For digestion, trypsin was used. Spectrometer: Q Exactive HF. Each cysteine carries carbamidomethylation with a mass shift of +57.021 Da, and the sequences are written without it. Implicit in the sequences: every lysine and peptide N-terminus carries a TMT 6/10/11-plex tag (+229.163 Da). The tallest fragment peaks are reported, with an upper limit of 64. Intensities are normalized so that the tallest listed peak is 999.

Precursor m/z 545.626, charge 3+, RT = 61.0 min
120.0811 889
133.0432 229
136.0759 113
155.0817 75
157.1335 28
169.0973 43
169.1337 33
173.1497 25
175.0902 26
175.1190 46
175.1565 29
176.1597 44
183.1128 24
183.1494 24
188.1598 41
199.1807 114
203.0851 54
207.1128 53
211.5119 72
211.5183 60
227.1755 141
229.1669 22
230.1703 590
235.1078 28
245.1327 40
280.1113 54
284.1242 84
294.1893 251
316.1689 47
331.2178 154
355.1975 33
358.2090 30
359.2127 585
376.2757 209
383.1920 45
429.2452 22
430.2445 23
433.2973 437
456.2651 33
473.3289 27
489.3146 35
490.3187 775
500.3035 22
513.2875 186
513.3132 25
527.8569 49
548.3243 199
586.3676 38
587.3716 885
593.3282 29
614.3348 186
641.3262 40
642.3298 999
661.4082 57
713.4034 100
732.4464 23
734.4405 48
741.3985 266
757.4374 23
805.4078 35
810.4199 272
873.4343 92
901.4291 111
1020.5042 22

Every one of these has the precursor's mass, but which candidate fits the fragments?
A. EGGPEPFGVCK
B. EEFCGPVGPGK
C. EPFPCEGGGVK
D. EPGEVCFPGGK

(D)
Matched b and y ion counts: 2 for A, 5 for B, 3 for C and 12 for D.

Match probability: 99%
Peaks accounted for: 376.2757 y1, 433.2973 y2, 490.3187 y3, 587.3716 y4, 294.1893 y4²⁺, 734.4405 y5, 359.2127 b1, 456.2651 b2, 513.2875 b3, 642.3298 b4, 741.3985 b5, 901.4291 b6, 331.2178 a1, 614.3348 a4, 713.4034 a5, 873.4343 a6, 155.0817 internal PG, 284.1242 internal PGE, 383.1920 internal PGEV, 120.0811 F immonium, 133.0432 C(cam) immonium, 230.1703 intact tag